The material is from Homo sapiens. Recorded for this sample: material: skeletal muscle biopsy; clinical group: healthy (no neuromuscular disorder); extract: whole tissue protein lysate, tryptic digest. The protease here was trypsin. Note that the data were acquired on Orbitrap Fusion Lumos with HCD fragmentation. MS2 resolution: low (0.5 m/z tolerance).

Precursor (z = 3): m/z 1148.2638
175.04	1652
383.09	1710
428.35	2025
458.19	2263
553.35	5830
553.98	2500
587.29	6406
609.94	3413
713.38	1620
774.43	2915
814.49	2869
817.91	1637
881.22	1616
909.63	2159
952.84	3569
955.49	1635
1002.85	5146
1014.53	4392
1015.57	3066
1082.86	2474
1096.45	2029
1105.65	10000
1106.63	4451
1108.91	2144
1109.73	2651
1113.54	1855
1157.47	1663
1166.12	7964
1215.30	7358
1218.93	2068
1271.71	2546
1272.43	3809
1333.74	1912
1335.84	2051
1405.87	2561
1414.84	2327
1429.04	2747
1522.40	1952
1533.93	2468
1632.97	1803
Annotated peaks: y1 175.04, y7 814.49, y10 1105.65, y10 2+ 553.35, y11 2+ 609.94, y12 1333.74, y14 1533.93, y15 1632.97, y16 2+ 881.22, y17 2+ 909.63, y18 2+ 1002.85, y20 2+ 1108.91, y21 2+ 1166.12, y22 2+ 1215.30, y23 2+ 1271.71, y24 2+ 1335.84, y25 2+ 1429.04, y25 3+ 952.84, b5 458.19, b6 587.29, b9 1014.53, b10 1113.54, b17 2+ 955.49, b10-NH3 1096.45, b9 isotope 1015.57, y10 isotope 1106.63
Hits:
#1 [+27.9949]-GLSDGEWQLVLNVWGKVEADIPGHGQEVLIR (50%)
#2 GLS[+27.9949]DGEWQLVLNVWGKVEADIPGHGQEVLIR (10%)